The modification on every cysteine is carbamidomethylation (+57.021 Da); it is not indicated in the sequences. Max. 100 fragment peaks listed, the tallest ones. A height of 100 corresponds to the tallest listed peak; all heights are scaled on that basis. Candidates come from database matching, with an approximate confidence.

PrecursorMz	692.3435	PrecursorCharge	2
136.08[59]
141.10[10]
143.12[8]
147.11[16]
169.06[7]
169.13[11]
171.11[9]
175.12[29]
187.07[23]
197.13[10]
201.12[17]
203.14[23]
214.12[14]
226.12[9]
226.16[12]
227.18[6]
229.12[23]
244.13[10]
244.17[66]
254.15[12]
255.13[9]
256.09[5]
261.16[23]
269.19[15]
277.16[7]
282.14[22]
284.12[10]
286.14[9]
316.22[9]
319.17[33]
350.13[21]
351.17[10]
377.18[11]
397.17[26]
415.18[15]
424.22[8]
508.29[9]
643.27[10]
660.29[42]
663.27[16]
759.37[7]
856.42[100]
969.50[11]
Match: EGLDLPVPEDSGR
Estimated probability: 99%
Alternatives: none close
Molecular formula: C58H94N16O23
Error: +3.4 ppm
Intensity explained: 51%
Taxon: Equus caballus
Marked peaks: 856.42 [y_8], 660.29 [y_6], 319.17 [y_3], 175.12 [y_1], 397.17 [b_4-H2O], 187.07 [b_2], 229.12 [int LD], 282.14 [b_3-H2O], 201.12 [int LD-CO], 415.18 [b_4], 169.13 [int PV-CO], 969.50 [y_9], 643.27 [y_6-NH3], 197.13 [int PV], 171.11 [int GL], 286.14 [int GLD], 143.12 [int GL-CO], 759.37 [y_7], 169.06 [b_2-H2O]

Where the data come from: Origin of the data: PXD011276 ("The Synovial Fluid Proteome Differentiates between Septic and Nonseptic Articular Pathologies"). The sample analysed here came from Equus caballus. The sample: material: synovial fluid; health: osteochondrosis; extract: ProteoMiner low-abundance protein enrichment, on-bead tryptic digest. Enzymatic digestion was performed using trypsin. Spectra were acquired on Q Exactive.